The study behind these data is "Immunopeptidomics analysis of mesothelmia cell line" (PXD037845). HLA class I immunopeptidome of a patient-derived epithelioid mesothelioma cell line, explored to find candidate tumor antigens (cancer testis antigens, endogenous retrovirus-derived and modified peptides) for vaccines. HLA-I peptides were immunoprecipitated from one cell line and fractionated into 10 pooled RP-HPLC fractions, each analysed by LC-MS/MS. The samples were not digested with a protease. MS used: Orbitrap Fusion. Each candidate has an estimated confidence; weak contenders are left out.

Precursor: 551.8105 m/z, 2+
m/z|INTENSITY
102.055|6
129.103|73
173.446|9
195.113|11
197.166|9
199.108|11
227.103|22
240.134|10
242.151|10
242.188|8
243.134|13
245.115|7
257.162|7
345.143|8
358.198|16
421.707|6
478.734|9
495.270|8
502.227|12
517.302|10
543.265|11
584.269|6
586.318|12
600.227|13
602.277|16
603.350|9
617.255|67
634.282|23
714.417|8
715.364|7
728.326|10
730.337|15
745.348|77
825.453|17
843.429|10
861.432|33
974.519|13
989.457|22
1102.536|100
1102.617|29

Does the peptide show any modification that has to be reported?
The answer is no.

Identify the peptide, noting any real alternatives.
KLSEQKEQL 0.99

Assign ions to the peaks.
y4+ at 517.302 | y7+ at 861.432 | y8+ at 974.519 | b2+ at 242.188 | b5+ at 586.318 | b6+ at 714.417 | y2-H2O+ at 242.151 | y2-NH3+ at 243.134 | y7-H2O+ at 843.429 | b7-H2O+ at 825.453 | parent+ at 1102.617 | Imm-E at 102.055

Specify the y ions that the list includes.
y4, y7 and y8.

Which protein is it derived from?
Alpha-catulin (CTNNAL1, Q9UBT7), residues 439 to 447.